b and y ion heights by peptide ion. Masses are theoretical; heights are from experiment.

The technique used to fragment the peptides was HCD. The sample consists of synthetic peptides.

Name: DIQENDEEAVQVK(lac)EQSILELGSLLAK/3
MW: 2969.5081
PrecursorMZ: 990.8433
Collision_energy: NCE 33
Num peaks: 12
147.113 100 y1
218.150 57 y2
229.118 92 b2
331.234 44 y3
357.177 86 b3
486.219 25 b4
588.372 57 y6
701.456 48 y7
943.582 56 y9
1044.412 22 b9
1143.698 35 y11
1400.800 33 y13

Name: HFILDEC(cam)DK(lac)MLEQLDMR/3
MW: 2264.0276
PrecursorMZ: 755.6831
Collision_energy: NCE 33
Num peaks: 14
175.119 32 y1
285.135 30 b2
306.159 99 y2
398.219 13 b3
421.186 29 y3
511.303 19 b4
534.270 14 y4
626.330 22 b5
662.329 40 y5
755.372 39 b6
791.372 88 y6
904.456 100 y7
1035.496 65 y8
1350.639 11 y10

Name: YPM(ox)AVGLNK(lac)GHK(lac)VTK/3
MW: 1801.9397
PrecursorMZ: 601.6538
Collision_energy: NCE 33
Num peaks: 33
147.113 68 y1
248.160 52 y2
261.123 23 b2
274.176 2 y4 2+
342.706 12 y5 2+
347.229 21 y3
371.216 10 y6 2+
408.159 7 b3
471.274 17 y7 2+
479.196 7 b4
528.296 19 y8 2+
531.768 6 b9 2+
547.345 35 y4
578.264 13 b5
584.838 12 y9 2+
613.349 64 y10 2+
635.286 16 b6
662.883 48 y11 2+
684.404 30 y5
698.401 75 y12 2+
728.866 9 b12 2+
741.425 100 y6
748.370 9 b7
771.919 25 y13 2+
778.401 4 b13 2+
820.445 14 y14 2+
862.413 7 b8
941.541 33 y7
1055.584 42 y8
1168.668 8 y9
1225.690 50 y10
1324.758 8 y11
1395.795 5 y12

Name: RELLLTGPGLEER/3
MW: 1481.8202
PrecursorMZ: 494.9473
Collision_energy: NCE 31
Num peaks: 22
175.119 100 y1
217.106 18 y3 2+
304.162 24 y2
350.685 52 y6 2+
363.729 1 b6 2+
379.196 25 y7 2+
399.235 16 b3
429.719 4 y8 2+
433.204 17 y3
512.319 47 b4
542.803 2 y10 2+
546.288 17 y4
599.346 1 y11 2+
603.310 66 y5
625.403 27 b5
700.362 40 y6
726.451 14 b6
757.384 44 y7
783.472 20 b7
858.432 16 y8
937.547 4 b9
1084.600 2 y10

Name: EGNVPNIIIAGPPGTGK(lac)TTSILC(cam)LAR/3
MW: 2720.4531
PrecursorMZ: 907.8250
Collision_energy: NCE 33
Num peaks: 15
175.119 92 y1
187.071 7 b2
246.156 14 y2
301.114 63 b3
359.240 9 y3
400.183 18 b4
696.879 10 y12 2+
724.362 27 b7
837.446 16 b8
844.454 7 b17 2+
850.954 100 y16 2+
1034.566 8 y9
1078.589 13 b11
1234.682 11 y10
1449.773 12 y13

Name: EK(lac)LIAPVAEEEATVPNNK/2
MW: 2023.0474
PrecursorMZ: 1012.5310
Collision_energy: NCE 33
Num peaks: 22
147.113 3 y1
261.156 9 y2
330.166 71 b2
375.199 6 y3
443.250 68 b3
472.251 100 y4
556.334 10 b4
571.320 13 y5
601.288 1 y11 2+
627.371 5 b5
672.367 8 y6
699.349 3 y13 2+
743.405 8 y7
872.447 5 y8
1001.490 5 y9
1130.532 4 y10
1201.570 8 y11
1300.638 4 y12
1397.691 43 y13
1468.728 18 y14
1581.812 6 y15
1694.896 3 y16

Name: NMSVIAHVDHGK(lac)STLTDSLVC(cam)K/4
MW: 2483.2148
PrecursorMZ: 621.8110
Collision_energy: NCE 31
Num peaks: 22
147.113 100 y1
246.091 81 b2
333.123 9 b3
519.296 2 y4
545.275 21 b5
562.287 1 y10 2+
647.323 1 y17 3+
681.335 13 b12 2+
690.856 7 y12 2+
724.851 20 b13 2+
753.371 8 b7
775.375 21 b14 2+
816.898 2 y14 2+
831.917 4 b15 2+
852.440 26 b8
882.441 5 b16 2+
934.962 6 y16 2+
939.954 7 b17 2+
983.470 6 b18 2+
1036.534 1 y9
1104.526 1 b10
1120.073 1 y20 2+